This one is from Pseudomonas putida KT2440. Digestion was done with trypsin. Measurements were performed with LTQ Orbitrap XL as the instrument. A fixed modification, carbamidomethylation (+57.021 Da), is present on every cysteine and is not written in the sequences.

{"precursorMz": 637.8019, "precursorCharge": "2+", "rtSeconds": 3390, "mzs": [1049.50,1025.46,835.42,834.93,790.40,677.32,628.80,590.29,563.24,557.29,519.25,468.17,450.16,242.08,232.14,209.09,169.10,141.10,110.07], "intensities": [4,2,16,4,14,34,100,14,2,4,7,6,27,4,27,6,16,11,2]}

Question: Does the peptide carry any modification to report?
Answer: No modifications to list.

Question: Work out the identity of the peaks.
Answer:
- 209.09: b2-NH3
- 232.14: y2
- 468.17: b5-NH3
- 519.25: y5
- 590.29: y6
- 628.80: parent-H2O^2
- 677.32: y7
- 790.40: y8
- 1025.46: b11-H2O
- 1049.50: y11

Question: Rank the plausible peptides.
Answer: QPDGSLSAATDGR
Confidence in the match: 0.99

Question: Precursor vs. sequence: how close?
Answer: The m/z calculates to 637.8022, so the error is -0.5 ppm.

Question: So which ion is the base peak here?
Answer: That peak, m/z 628.80, is parent-H2O^2: the whole peptide after loss of water.

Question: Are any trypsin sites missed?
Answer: Zero missed sites.